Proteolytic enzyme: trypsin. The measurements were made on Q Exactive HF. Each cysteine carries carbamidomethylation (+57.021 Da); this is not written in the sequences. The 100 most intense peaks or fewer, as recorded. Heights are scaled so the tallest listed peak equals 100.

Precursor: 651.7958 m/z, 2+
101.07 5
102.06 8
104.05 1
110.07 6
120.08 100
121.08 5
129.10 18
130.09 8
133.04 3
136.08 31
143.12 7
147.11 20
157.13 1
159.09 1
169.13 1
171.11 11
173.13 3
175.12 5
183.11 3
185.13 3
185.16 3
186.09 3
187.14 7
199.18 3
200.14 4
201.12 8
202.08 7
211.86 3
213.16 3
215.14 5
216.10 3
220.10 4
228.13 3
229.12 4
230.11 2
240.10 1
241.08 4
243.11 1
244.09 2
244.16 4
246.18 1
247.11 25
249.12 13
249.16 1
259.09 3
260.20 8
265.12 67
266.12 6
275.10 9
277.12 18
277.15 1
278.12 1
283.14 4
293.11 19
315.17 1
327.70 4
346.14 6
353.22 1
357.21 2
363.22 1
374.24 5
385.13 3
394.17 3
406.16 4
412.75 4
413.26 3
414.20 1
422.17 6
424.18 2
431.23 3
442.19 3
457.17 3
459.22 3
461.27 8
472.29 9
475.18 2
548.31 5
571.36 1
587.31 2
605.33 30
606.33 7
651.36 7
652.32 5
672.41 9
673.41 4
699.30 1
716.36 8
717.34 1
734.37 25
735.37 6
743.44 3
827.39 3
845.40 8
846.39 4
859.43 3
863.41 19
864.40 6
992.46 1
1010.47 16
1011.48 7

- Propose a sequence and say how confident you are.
  EYFEEGSSNIK, probability 99%

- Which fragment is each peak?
  102.06 a1 | 120.08 imm. F | 121.08 imm. F M+1 | 129.10 y1-H2O | 130.09 y1-NH3 | 136.08 imm. Y | 147.11 y1 | 200.14 internal NI-CO | 228.13 internal NI | 241.08 internal EE-H2O | 249.12 internal FE-CO | 259.09 internal EE | 260.20 y2 | 265.12 a2 | 266.12 a2 M+1 | 275.10 b2-H2O | 277.12 internal FE | 278.12 internal FE M+1 | 293.11 b2 | 315.17 internal SNI | 346.14 internal GSSN | 357.21 y3-NH3 | 374.24 y3 | 406.16 internal FEE | 422.17 b3-H2O | 461.27 y4 | 548.31 y5 | 587.31 y6-H2O | 605.33 y6 | 606.33 y6 M+1 | 716.36 y7-H2O | 717.34 y7-NH3 | 734.37 y7 | 735.37 y7 M+1 | 845.40 y8-H2O | 846.39 y8-H2O M+1 | 863.41 y8 | 992.46 y9-H2O | 1010.47 y9 | 1011.48 y9 M+1

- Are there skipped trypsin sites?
  No missed cleavages.

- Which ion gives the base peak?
  The ion imm. F accounts for m/z 120.08: the immonium ion of phenylalanine.

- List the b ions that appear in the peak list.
  b2.